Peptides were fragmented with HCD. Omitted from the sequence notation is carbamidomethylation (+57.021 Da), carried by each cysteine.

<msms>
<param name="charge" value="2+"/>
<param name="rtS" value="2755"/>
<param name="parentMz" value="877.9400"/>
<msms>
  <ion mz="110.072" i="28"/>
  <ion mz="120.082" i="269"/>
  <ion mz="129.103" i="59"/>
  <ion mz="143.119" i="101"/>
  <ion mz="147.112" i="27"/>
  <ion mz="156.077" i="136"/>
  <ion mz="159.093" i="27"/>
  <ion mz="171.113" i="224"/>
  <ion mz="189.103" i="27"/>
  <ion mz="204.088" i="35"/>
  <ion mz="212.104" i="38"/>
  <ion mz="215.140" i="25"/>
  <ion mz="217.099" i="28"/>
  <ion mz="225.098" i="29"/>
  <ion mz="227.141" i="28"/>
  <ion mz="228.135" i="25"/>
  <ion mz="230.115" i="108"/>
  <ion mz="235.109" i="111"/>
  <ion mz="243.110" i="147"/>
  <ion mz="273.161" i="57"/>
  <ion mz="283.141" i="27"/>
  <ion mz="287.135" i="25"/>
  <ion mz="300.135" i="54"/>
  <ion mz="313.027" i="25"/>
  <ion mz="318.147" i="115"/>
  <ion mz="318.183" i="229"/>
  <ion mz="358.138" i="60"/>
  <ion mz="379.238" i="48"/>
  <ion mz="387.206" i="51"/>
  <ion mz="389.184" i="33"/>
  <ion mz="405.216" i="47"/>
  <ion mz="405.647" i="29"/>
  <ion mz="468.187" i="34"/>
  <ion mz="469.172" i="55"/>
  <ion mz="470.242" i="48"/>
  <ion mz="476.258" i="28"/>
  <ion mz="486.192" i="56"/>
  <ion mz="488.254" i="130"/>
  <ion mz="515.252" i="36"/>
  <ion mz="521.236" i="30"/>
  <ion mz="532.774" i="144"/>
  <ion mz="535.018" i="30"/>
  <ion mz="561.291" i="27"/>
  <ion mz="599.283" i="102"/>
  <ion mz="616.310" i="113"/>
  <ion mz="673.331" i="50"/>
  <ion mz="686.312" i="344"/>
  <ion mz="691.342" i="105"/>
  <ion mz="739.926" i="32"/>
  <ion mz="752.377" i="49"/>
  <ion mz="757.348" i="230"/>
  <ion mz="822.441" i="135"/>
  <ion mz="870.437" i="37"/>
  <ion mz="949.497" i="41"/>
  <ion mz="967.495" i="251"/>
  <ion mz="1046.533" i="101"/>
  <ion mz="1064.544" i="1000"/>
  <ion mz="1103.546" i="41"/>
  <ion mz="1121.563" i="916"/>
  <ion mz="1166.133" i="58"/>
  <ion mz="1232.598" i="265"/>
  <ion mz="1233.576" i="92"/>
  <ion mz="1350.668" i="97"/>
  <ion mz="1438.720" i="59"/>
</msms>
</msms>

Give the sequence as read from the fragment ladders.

Neutral precursor mass: 1753.865 Da, from m/z 877.9400 at charge 2+.

Take water plus a proton (19.018) as the start and read the y series from the C-terminus:
y1 156.077: +137.059 = H
y2 243.110: +87.033 = S
y3 358.138: +115.028 = D
y4 486.192: +128.054 = Q
y5 599.283: +113.091 = L/I
y6 686.312: +87.029 = S
y7 757.348: +71.036 = A
y8 870.437: +113.089 = L/I
y9 967.495: +97.058 = P
y10 1064.544: +97.049 = P
y11 1121.563: +57.019 = G
y13 1350.668: +229.105 = a mass that would fit Q + T
Delta (MH+ - last y): 404.20 = a gap, not read here

b series, read from the N-terminus, starting from a proton (1.007):
b2 171.113: +170.106 = a mass that would fit A + V, or G + L/I
b3 318.183: +147.070 = F
b4 405.216: +87.033 = S
b 691.342: +286.126 = a gap, not read here

The steps fix [gap 170.106]FS[gap 229.105]GPPLASLQDSH, where a mass stands for residues that they leave open. L = Leu or Ile.

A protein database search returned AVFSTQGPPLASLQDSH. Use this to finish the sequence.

170.106 = AV (calculated 170.106)
229.105 = TQ (calculated 229.106)
Peptide mass: 1753.864 Da (calculated).

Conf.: 90%
Fragment matches: y1 (156.08), y2 (243.11), y3 (358.14), y4 (486.19), y5 (599.28), y6 (686.31), y7 (757.35), y8 (870.44), y9 (967.50), y10 (1064.54), y10^2 (532.77), y11 (1121.56), y11^2 (561.29), y13 (1350.67), b2 (171.11), b3 (318.18), b4 (405.22), b7 (691.34), y2-H2O (225.10), y4-H2O (468.19), y4-NH3 (469.17), y10-H2O (1046.53), y11-H2O (1103.55), y12-NH3 (1232.60), b4-H2O (387.21), b5-H2O (488.25), b6-H2O (616.31), b7-H2O (673.33), a2 (143.12), int TQ-H2O (212.10), int FS-H2O (217.10), int TQ (230.12), int FS (235.11), int QGP (283.14), int TQG (287.14), int PPLA (379.24), imm H (110.07), imm F (120.08)